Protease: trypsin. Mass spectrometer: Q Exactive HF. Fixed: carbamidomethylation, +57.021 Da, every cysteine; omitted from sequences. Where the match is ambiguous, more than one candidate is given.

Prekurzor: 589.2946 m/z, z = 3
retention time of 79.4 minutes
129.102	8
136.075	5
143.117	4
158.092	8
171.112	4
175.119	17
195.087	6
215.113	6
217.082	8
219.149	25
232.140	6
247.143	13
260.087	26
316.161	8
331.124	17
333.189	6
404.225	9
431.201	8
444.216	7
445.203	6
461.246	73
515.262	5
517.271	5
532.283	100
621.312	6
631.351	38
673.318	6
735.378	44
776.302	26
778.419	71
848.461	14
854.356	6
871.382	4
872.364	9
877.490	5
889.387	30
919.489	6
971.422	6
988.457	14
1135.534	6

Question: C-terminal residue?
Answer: R, arginine.

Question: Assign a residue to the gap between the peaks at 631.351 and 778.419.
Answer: gap=147.068; residue=phenylalanine (F); residue mass=147.068

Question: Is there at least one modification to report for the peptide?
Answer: Negative.

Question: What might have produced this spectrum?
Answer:
1. TDSKDDNLVFVAGATGR	high, 99%

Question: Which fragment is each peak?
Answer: int. VA-CO = 143.117, y1-NH3 = 158.092, int. VA = 171.112, y1 = 175.119, y2-NH3 = 215.113, b2 = 217.082, int. VF-CO = 219.149, y2 = 232.140, int. VF = 247.143, y3-NH3 = 316.161, y3 = 333.189, y4 = 404.225, y5-NH3 = 444.216, y5 = 461.246, y6-NH3 = 515.262, y15+++ = 517.271, y6 = 532.283, y7 = 631.351, b13-NH3++ = 673.318, b7 = 776.302, y8 = 778.419, b8-H2O = 871.382, b8-NH3 = 872.364, y9 = 877.490, b8 = 889.387, b9-NH3 = 971.422, b9 = 988.457, b10 = 1135.534